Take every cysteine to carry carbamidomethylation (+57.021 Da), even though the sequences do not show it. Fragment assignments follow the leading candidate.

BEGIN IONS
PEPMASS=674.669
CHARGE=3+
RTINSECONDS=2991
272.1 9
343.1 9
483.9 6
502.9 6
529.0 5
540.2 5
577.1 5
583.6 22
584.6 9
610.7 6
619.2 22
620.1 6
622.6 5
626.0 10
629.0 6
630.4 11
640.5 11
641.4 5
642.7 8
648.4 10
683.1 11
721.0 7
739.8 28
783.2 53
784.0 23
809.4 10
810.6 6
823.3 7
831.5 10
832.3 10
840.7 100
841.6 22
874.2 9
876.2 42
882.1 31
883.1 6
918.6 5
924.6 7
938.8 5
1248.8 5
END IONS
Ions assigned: 272.1: b2; 343.1: b3; 540.2: y9(2+); 583.6: y10(2+); 619.2: y11(2+); 622.6: y17(3+); 626.0: b17(3+); 630.4: a6; 683.1: y12(2+); 739.8: y13(2+); 783.2: y14(2+); 809.4: y7; 831.5: y15-18(2+); 840.7: y15(2+); 876.2: y16(2+); 882.1: b16(2+); 938.8: b17(2+)
Top hit: (fo)-ENADSLQASLRPHADELK
Probability: 0.85
Elemental formula: C84H136N26O32 | Backbone bonds with an ion: 12 of 17 | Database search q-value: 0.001 | Taxon: Homo sapiens | Neutral mass: 2020.985 Da | Order taken from the database: L10-R11, P12-E16

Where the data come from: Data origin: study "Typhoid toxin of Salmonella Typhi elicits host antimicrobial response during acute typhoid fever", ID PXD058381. organism=Homo sapiens. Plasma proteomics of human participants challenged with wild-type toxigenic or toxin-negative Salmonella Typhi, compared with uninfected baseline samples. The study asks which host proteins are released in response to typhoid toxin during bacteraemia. Plasma immunodepleted of 14 abundant proteins (MARS-14), acetone precipitated, S-Trap trypsin digestion; nanoLC (125 min gradient, C18) on Orbitrap Elite, label-free quantification with MaxQuant. Sample conditions: material: blood plasma, immunodepleted of 14 abundant proteins. Proteolysis: trypsin. Instrument used: LTQ Orbitrap Elite. Fragmentation used: CID. Fragments were measured at unit resolution, so match them within 0.5 m/z.